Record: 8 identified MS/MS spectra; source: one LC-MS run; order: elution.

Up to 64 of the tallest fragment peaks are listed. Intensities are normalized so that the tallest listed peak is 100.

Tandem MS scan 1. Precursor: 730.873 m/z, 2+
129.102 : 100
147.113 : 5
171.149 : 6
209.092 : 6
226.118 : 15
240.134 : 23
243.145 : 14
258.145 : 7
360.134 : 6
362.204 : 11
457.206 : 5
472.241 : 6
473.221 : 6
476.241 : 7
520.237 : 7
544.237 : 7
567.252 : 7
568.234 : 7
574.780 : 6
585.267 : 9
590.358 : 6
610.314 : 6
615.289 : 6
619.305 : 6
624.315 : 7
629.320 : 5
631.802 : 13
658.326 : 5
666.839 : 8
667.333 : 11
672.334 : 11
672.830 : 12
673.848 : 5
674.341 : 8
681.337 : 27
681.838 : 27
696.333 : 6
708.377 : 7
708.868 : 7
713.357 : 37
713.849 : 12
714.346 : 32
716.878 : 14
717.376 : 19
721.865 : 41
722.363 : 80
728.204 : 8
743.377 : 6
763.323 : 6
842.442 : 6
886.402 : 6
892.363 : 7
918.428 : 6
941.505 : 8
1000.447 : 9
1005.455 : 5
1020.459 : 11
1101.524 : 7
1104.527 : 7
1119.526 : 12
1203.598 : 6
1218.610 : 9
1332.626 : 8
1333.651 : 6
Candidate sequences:
- DLKDFTATFFQK [high, 90%]
PTMs: none | Calculated mass: 1459.7347 Da | Bonds covered: 4 of 11 | Source protein: Type I restriction enzyme endonuclease subunit (CXU09_10740, A0AAP8NK20) | Protein positions: 239-250 | Protein's organism: Akkermansia muciniphila
Explained peaks:
147.113  y(1)
842.442  y(7)
1104.527  y(9)
472.241  b(4)
619.305  b(5)
129.102  y(1)-H2O
258.145  y(2)-NH3
721.865  parent-H2O++
722.363  parent-NH3++

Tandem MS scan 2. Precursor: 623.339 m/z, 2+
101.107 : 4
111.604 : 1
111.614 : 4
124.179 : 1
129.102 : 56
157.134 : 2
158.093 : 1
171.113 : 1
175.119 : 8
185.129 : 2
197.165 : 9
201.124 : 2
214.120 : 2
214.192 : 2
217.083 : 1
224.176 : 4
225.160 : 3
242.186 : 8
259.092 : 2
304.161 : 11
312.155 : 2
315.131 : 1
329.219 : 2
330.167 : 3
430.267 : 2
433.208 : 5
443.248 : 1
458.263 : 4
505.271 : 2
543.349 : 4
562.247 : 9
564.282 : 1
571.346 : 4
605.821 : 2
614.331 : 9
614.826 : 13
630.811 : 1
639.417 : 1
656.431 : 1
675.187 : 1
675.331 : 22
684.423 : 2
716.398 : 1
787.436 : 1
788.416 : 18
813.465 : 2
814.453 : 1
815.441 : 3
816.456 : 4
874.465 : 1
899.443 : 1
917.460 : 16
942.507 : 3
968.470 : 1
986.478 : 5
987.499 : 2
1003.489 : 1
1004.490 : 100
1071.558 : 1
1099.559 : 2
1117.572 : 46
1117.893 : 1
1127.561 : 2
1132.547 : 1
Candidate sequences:
- KLSEILEEER [very high, 99%]
PTMs: none | Calculated mass: 1244.6612 Da | Bonds covered: 9 of 9 | Source protein: RNA polymerase sigma factor SigA (sigA, B2UM02) | Protein positions: 131-140 | Protein's organism: Akkermansia muciniphila
Explained peaks:
175.119  y(1)
304.161  y(2)
433.208  y(3)
562.247  y(4)
675.331  y(5)
788.416  y(6)
917.460  y(7)
1004.490  y(8)
1117.572  y(9)
242.186  b(2)
329.219  b(3)
458.263  b(4)
571.346  b(5)
684.423  b(6)
813.465  b(7)
942.507  b(8)
1071.558  b(9)
158.093  y(1)-NH3
899.443  y(7)-H2O
986.478  y(8)-H2O
1099.559  y(9)-H2O
224.176  b(2)-H2O
225.160  b(2)-NH3
101.107  a(1)
214.192  a(2)
430.267  a(4)
543.349  a(5)
656.431  a(6)
614.331  parent-H2O++
614.826  parent-NH3++
201.124  int(LS)
217.083  int(SE)
259.092  int(EE)
312.155  int(LSE-H2O)
330.167  int(LSE)
443.248  int(LSEI)

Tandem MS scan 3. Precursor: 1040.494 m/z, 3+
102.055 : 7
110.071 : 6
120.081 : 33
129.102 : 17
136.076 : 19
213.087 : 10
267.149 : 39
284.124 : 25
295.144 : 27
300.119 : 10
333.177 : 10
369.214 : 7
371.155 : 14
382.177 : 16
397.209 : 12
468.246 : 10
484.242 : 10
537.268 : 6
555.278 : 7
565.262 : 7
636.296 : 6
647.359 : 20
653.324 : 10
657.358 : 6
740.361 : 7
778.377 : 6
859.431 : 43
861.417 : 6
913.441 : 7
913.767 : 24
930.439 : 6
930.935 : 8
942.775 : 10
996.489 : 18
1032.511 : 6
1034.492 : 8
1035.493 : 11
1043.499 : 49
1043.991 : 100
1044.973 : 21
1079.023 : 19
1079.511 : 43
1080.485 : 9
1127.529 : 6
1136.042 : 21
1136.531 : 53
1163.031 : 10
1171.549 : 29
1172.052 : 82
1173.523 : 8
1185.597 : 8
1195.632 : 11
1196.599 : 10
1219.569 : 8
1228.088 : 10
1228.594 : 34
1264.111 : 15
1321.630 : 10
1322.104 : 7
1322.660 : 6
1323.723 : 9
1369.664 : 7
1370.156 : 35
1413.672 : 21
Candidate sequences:
- FFSPDALANAPEGFECLDAKHPDWKGEK [high, 90%]
PTMs: none | Calculated mass: 3118.4495 Da | Bonds covered: 13 of 27 | Source protein: Pyruvate flavodoxin/ferredoxin oxidoreductase domain protein (Amuc_0799, B2UQ98) | Protein positions: 721-748 | Protein's organism: Akkermansia muciniphila
Explained peaks:
333.177  y(3)
647.359  y(5)
859.431  y(7)
996.489  y(8)
1195.632  y(10)
930.439  y(16)++
1043.499  y(18)++
1079.023  y(19)++
1136.042  y(20)++
1171.549  y(21)++
1228.088  y(22)++
1369.664  y(25)++
913.441  y(25)+++
295.144  b(2)
382.177  b(3)
778.377  b(7)
1034.492  b(10)
129.102  y(1)-H2O
1127.529  y(20)-NH3++
1163.031  y(21)-NH3++
1219.569  y(22)-NH3++
1413.672  b(26)-H2O++
267.149  a(2)
284.124  int(PDA)
300.119  int(SPD)
371.155  int(SPDA)
397.209  int(PDAL)
468.246  int(PDALA)
102.055  immonium E
110.071  immonium H
120.081  immonium F
930.935  y(16)++ isotope

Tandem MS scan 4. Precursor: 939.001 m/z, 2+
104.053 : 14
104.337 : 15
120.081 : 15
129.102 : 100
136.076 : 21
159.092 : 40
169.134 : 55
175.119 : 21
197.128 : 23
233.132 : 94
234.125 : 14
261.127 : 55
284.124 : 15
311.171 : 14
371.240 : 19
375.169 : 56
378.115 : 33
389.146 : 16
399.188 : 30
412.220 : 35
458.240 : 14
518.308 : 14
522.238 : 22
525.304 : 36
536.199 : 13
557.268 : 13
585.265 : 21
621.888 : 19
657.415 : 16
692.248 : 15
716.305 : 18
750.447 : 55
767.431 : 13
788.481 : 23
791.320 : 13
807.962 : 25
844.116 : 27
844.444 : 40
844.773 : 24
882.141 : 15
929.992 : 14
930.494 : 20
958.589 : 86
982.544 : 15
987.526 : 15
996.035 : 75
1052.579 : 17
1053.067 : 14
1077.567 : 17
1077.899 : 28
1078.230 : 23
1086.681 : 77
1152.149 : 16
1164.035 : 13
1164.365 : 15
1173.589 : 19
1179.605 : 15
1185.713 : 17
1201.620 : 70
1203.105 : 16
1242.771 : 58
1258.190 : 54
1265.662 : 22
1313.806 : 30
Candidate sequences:
- MMDWAGVKGLAAKFPVR [very high, 99%]
PTMs: none | Calculated mass: 1875.9852 Da | Bonds covered: 11 of 16 | Source protein: Tetratricopeptide repeat protein (Amuc_0543, B2UP11) | Protein positions: 131-147 | Protein's organism: Akkermansia muciniphila
Explained peaks:
175.119  y(1)
371.240  y(3)
518.308  y(4)
788.481  y(7)
958.589  y(9)
1086.681  y(10)
1242.771  y(12)
621.888  y(12)++
1313.806  y(13)
657.415  y(13)++
750.447  y(14)++
807.962  y(15)++
378.115  b(3)
692.248  b(6)
791.320  b(7)
929.992  parent-H2O++
930.494  parent-NH3++
104.053  immonium M
120.081  immonium F
159.092  immonium W

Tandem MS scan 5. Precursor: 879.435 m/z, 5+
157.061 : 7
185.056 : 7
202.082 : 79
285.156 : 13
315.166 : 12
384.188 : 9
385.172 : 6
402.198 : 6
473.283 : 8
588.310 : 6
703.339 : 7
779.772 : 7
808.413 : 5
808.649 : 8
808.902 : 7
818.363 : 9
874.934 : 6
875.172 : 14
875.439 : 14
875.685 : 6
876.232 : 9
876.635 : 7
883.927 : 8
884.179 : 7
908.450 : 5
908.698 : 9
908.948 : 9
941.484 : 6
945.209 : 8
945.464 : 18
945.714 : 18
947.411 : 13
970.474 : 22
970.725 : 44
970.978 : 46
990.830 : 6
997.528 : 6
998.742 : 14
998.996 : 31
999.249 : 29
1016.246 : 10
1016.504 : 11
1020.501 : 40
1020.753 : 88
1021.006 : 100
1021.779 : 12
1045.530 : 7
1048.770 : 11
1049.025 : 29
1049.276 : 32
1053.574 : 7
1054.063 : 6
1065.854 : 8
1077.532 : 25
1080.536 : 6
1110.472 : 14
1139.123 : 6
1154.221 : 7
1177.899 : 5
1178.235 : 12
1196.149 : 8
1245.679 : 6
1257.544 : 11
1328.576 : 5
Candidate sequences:
- SNISLTFVAHQPNRLIHYDFFKIGEHAFYEDDDLNAR [high, 90%]
PTMs: none | Calculated mass: 4392.1352 Da | Bonds covered: 14 of 36 | Source protein: Glycoside hydrolase family 57 (Amuc_1868, B2UN71) | Protein positions: 2-38 | Protein's organism: Akkermansia muciniphila
Explained peaks:
473.283  y(4)
588.310  y(5)
703.339  y(6)
818.363  y(7)
947.411  y(8)
1110.472  y(9)
1257.544  y(10)
1328.576  y(11)
1065.854  y(26)+++
1154.221  y(28)+++
1177.899  y(29)+++
202.082  b(2)
315.166  b(3)
402.198  b(4)
185.056  b(2)-NH3
384.188  b(4)-H2O
385.172  b(4)-NH3
1178.235  y(29)+++ isotope

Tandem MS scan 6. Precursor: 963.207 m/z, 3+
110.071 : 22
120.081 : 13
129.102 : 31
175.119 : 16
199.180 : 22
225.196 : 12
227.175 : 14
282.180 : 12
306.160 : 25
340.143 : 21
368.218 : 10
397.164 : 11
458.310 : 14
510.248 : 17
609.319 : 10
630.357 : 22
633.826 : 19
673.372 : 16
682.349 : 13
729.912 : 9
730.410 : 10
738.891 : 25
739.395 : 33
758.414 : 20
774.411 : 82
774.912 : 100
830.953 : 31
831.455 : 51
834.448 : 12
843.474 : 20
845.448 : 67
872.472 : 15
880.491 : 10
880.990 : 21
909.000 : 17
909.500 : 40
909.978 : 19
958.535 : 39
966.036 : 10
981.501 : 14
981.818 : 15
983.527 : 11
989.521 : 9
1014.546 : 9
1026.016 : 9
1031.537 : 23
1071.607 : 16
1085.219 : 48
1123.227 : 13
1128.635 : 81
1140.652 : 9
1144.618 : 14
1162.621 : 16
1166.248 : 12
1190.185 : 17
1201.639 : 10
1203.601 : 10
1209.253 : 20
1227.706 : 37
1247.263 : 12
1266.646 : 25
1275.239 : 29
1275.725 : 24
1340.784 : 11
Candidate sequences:
- MAHGIVARFPGEPLAIVGLLSQGDVIAR [very high, 99%]
PTMs: none | Calculated mass: 2886.5902 Da | Bonds covered: 18 of 27 | Source protein: Bifunctional protein PyrR (pyrR, B2ULR4) | Protein positions: 22-49 | Protein's organism: Akkermansia muciniphila
Explained peaks:
175.119  y(1)
458.310  y(4)
630.357  y(6)
758.414  y(7)
845.448  y(8)
958.535  y(9)
1071.607  y(10)
1128.635  y(11)
1227.706  y(12)
1340.784  y(13)
340.143  b(3)
397.164  b(4)
510.248  b(5)
609.319  b(6)
983.527  b(9)
1266.646  b(12)
633.826  b(12)++
682.349  b(13)++
738.891  b(14)++
774.411  b(15)++
830.953  b(16)++
880.491  b(17)++
909.000  b(18)++
199.180  int(LL-CO)
227.175  int(LL)
282.180  int(PLA)
110.071  immonium H
120.081  immonium F
739.395  b(14)++ isotope
774.912  b(15)++ isotope
831.455  b(16)++ isotope
880.990  b(17)++ isotope

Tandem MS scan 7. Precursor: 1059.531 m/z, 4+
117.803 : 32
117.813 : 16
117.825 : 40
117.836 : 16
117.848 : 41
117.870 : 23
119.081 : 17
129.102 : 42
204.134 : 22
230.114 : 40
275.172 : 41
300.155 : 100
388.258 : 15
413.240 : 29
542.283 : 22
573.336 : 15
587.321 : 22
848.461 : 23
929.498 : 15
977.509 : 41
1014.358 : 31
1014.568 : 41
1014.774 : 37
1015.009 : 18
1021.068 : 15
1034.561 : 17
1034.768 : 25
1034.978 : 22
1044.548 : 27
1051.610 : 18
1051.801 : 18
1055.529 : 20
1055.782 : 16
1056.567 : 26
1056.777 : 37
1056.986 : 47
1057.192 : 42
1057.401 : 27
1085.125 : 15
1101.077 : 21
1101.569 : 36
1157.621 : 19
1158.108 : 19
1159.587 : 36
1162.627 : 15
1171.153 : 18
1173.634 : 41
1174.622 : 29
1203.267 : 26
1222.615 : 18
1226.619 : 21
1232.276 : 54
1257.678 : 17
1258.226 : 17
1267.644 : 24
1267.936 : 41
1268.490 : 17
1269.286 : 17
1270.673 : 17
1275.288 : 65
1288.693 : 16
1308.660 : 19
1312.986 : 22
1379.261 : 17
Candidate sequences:
- ADLLESMTVESMNKAATELNTELQKAENPVEQFNAIAGK [high, 90%]
PTMs: none | Calculated mass: 4234.0774 Da | Bonds covered: 12 of 38 | Source protein: Uncharacterized protein (Amuc_1599, B2ULN2) | Protein positions: 415-453 | Protein's organism: Akkermansia muciniphila
Explained peaks:
204.134  y(2)
275.172  y(3)
388.258  y(4)
573.336  y(6)
848.461  y(8)
977.509  y(9)
1173.634  y(11)
587.321  y(11)++
1101.077  y(20)++
1157.621  y(21)++
300.155  b(3)
413.240  b(4)
542.283  b(5)
129.102  y(1)-H2O
1101.569  y(20)++ isotope

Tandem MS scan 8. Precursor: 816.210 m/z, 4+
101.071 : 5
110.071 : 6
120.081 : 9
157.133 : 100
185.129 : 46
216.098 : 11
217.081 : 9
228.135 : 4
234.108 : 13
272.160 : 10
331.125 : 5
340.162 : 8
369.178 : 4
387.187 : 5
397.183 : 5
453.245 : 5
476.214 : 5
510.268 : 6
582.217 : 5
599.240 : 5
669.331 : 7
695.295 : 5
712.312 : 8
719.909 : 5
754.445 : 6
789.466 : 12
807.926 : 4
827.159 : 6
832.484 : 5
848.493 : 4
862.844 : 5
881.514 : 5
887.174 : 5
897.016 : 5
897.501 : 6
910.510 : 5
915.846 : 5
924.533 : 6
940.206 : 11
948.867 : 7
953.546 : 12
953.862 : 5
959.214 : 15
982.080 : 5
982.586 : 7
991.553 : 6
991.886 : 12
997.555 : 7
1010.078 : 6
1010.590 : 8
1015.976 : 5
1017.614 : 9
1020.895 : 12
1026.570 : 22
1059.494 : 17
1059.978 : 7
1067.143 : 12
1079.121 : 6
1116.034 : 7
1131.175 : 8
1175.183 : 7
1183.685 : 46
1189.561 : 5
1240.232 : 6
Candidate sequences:
- ALSDGPNQIPLHLLEGVLKRLQSIHQAVQS [high, 90%]
PTMs: none | Calculated mass: 3260.7993 Da | Bonds covered: 11 of 29 | Source protein: 3-deoxy-8-phosphooctulonate synthase (Amuc_0676, B2UPX8) | Protein positions: 242-271 | Protein's organism: Akkermansia muciniphila
Explained peaks:
234.108  y(2)
669.331  y(6)
754.445  y(13)++
832.484  y(15)++
953.546  y(17)++
1183.685  y(21)++
789.466  y(21)+++
1240.232  y(22)++
827.159  y(22)+++
940.206  y(25)+++
959.214  y(26)+++
997.555  y(27)+++
1026.570  y(28)+++
185.129  b(2)
272.160  b(3)
387.187  b(4)
216.098  y(2)-H2O
217.081  y(2)-NH3
1175.183  y(21)-NH3++
369.178  b(4)-H2O
157.133  a(2)
228.135  int(VQ)
340.162  int(PNQ)
397.183  int(GPNQ)
453.245  int(PNQI)
101.071  immonium Q
110.071  immonium H

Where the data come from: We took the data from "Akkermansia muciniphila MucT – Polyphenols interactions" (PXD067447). In terms of species, the sample is from Akkermansia muciniphila ATCC BAA-835. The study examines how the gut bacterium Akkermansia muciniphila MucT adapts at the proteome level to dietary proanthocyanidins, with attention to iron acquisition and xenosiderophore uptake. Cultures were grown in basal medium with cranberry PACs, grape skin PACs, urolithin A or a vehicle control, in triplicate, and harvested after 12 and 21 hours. Conditions of this sample: strain: MucT (ATCC BAA-835); material: cells; medium: basal medium; treatment: vehicle control; time: 21 h. The protein sample was treated with trypsin for digestion. Fragment spectra were generated by HCD and measured on Orbitrap Exploris 480.